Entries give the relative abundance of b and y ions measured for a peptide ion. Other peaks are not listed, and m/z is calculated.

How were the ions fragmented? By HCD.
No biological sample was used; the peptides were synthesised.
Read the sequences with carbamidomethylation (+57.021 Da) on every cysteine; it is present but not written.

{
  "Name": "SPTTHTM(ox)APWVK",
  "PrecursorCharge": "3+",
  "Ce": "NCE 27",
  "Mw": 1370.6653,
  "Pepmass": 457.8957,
  "mz": [147.113,185.092,246.181,265.160,422.187,424.720,470.713,493.250,524.246,529.313,543.774,594.298,600.350,625.294,642.824,747.386,843.367,848.433],
  "ab": [236,236,73,36,18,91,36,236,36,146,182,1000,91,18,382,73,36,91],
  "ann": ["y1","b2","y2","y4++","b8++","y7++","b9++","y8++","b5","y4","y9++","y10++","y5","b6","y11++","y6","b8","y7"]
}

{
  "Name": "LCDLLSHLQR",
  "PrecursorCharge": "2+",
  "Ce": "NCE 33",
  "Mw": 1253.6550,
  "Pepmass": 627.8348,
  "mz": [175.119,274.122,303.178,320.680,377.222,389.149,416.262,433.764,491.277,502.233,553.320,571.293,615.317,640.353,753.437,839.408,866.521,952.492,981.548,1080.551,1141.578],
  "ab": [150,260,140,30,30,830,170,70,70,170,290,410,20,1000,660,30,320,30,790,20,140],
  "ann": ["y1","b2","y2","y5++","y6++","b3","y3","y7++","y8++","b4","y4","y9++","b5","y5","y6","b7","y7","b8","y8","b9","y9"]
}

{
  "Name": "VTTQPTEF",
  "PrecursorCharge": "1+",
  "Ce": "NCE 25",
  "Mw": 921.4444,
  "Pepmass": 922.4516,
  "mz": [201.123,295.129,396.177,430.230,493.229,527.282,621.288,628.330,722.336,757.373],
  "ab": [50,30,20,100,1000,20,60,40,40,120],
  "ann": ["b2","y2","y3","b4","y4","b5","y5","b6","y6","b7"]
}

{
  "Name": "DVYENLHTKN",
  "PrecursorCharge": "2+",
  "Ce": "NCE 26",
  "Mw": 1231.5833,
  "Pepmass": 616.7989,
  "mz": [133.061,215.103,261.156,362.203,363.698,378.166,428.220,499.262,507.209,509.751,550.772,559.285,612.346,621.251,726.389,734.336,855.432,871.394,972.442,1018.495,1100.537],
  "ab": [90,400,130,190,10,130,30,220,60,1000,80,100,110,50,290,80,400,110,80,780,60],
  "ann": ["y1","b2","y2","y3","y6++","b3","y7++","y4","b4","y8++","b9++","y9++","y5","b5","y6","b6","y7","b7","b8","y8","b9"]
}

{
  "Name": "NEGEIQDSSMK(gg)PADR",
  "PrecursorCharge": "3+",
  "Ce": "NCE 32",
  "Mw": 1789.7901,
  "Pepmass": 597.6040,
  "mz": [175.119,229.622,244.093,290.146,301.114,350.690,361.183,416.211,430.157,458.236,459.727,503.243,543.241,624.786,681.328,700.374,774.360,831.414,918.446,1005.478,1120.505,1248.564],
  "ab": [160,40,230,30,40,60,40,40,40,1000,30,70,30,60,60,260,30,110,160,190,260,130],
  "ann": ["y1","y4++","b2","y2","b3","y5++","y3","y6++","b4","y4","y7++","y8++","b5","y10++","y11++","y5","y13++","y6","y7","y8","y9","y10"]
}